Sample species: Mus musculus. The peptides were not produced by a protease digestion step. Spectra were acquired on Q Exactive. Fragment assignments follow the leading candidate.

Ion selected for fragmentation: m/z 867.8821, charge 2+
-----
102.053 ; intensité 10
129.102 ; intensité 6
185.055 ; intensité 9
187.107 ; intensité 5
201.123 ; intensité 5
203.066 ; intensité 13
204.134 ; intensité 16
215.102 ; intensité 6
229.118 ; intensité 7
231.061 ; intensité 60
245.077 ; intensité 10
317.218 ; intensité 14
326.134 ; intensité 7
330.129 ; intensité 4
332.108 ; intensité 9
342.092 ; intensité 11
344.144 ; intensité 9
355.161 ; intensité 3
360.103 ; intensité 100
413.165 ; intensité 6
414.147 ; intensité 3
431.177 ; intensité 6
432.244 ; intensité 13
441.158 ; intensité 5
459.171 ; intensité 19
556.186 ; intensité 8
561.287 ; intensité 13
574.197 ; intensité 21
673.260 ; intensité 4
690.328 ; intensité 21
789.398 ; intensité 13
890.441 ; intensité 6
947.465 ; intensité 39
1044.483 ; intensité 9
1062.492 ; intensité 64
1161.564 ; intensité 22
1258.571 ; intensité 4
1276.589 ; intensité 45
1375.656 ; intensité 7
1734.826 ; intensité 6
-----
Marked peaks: Imm-E at 102.05, y1-H2O at 129.10, y2-NH3 at 187.11, TV internal at 201.12, a2 at 203.07, y2 at 204.13, VD internal at 215.10, EV internal at 229.12, b2 at 231.06, DE internal at 245.08, y3 at 317.22, DEV-H2O internal at 326.13, DVD internal at 330.13, a3 at 332.11, b3-H2O at 342.09, DEV internal at 344.14, b3 at 360.10, a4 at 431.18, y4 at 432.24, b4-H2O at 441.16, b4 at 459.17, b5-H2O at 556.19, y5 at 561.29, b5 at 574.20, b6 at 673.26, y6 at 690.33, y7 at 789.40, y8 at 890.44, y9 at 947.47, y10-H2O at 1044.48, y10 at 1062.49, y11 at 1161.56, y12-H2O at 1258.57, y12 at 1276.59, y13 at 1375.66
Candidates:
1. DDEVDVDGTVEEDLGK (prob. 0.99)
Modified residues: none; Formula: C70H111N17O34; Calculated mass: 1733.7479 Da; Precursor error: +1.0 ppm; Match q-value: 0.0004; Source protein: Endoplasmin (Hsp90b1, P08113); Neutral mass: 1733.750 Da